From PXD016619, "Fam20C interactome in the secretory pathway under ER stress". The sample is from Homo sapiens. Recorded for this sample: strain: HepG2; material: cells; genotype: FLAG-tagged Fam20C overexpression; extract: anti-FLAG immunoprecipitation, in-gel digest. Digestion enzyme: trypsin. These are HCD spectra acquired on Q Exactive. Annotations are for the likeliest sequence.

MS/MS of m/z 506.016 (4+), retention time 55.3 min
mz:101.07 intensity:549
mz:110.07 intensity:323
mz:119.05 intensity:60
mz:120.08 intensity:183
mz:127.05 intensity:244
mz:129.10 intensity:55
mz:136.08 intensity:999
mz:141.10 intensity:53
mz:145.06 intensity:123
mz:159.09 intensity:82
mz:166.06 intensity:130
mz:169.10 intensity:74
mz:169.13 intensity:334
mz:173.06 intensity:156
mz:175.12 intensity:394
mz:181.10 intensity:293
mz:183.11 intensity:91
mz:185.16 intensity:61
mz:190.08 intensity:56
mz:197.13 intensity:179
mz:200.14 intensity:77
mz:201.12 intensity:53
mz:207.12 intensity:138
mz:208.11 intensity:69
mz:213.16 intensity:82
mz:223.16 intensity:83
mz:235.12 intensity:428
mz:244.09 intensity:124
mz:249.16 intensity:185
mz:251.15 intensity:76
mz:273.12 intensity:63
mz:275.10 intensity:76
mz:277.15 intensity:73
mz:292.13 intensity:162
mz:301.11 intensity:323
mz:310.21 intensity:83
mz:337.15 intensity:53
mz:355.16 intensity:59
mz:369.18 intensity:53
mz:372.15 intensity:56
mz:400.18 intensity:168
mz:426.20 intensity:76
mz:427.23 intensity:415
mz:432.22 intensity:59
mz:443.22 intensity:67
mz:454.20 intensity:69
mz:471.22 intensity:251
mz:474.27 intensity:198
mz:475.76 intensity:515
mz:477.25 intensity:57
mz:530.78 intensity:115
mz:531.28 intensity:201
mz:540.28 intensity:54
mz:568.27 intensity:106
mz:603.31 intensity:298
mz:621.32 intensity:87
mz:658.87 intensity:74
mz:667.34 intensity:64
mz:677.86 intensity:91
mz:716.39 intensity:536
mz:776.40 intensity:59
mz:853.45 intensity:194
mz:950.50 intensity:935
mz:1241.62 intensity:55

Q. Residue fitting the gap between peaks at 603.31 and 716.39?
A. The two peaks differ by 113.08; this matches leucine or isoleucine (L/I), residue mass 113.08.

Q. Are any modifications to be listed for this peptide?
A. None.

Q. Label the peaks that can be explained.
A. 101.07: Q immonium, 110.07: H immonium, 136.08: Y immonium, 141.10: AP-CO internal, 145.06: a2, 169.10: AP internal, 169.13: PV-CO internal, 173.06: b2, 175.12: y1, 185.16: VL-CO internal, 197.13: PV internal, 207.12: PH-CO internal, 213.16: VL internal, 223.16: HL-CO internal, 235.12: PH internal, 244.09: DQ internal, 249.16: LY-CO internal, 251.15: HL internal, 273.12: a3, 277.15: LY internal, 292.13: YQ internal, 301.11: b3, 310.21: PVL internal, 400.18: b4, 427.23: y7^2, 443.22: a5, 454.20: b5-NH3, 471.22: b5, 474.27: y4, 475.76: y8^2, 477.25: PHLE internal, 530.78: y9-H2O^2, 531.28: y9-NH3^2, 540.28: a6, 568.27: b6, 603.31: y5, 621.32: y10^2, 667.34: b7, 677.86: y11^2, 716.39: y6, 853.45: y7, 950.50: y8, 1241.62: y10

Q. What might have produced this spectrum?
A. GDQVAPVLYQPHLEALDR (confident, 99%)

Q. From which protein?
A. Extracellular serine/threonine protein kinase FAM20C (FAM20C, Q8IXL6), residues 531 to 548.

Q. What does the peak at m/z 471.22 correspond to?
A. At m/z 471.22: b5, corresponding to the first 5 residues (GDQVA), charge 1+.